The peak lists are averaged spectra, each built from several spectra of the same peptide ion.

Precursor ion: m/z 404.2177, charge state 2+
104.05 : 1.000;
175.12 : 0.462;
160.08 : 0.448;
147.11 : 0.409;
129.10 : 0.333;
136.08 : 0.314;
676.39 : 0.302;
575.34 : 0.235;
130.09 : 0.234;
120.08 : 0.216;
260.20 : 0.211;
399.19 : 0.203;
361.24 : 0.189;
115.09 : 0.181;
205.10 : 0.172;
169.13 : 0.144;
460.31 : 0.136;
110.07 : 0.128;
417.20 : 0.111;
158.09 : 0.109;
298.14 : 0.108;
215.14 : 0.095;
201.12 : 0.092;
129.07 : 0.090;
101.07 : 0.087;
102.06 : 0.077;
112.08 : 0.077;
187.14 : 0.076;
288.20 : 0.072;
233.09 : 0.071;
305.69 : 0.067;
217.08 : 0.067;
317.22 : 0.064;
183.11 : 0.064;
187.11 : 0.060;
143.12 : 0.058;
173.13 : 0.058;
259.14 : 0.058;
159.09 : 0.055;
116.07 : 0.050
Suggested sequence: MTDVTIK (prob. 0.99)
Molecular formula: C34H62N8O12S
Calculated monoisotopic mass: 806.4208 Da
Intensity explained: 55%
Cleavages seen: 6 of 6
Organism: Escherichia coli
Annotation: 147.11 [y1], 260.20 [y2], 361.24 [y3], 460.31 [y4], 575.34 [y5], 676.39 [y6], 233.09 [b2], 129.10 [y1-H2O], 130.09 [y1-NH3], 205.10 [a2], 173.13 [int. VT-CO], 183.11 [int. VT-H2O], 187.14 [int. TI-CO], 201.12 [int. VT], 215.14 [int. TI], 217.08 [int. TD], 417.20 [int. TDVT], 104.05 [imm. M]

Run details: The sample analysed here came from Escherichia coli. Fragment ions were generated by HCD.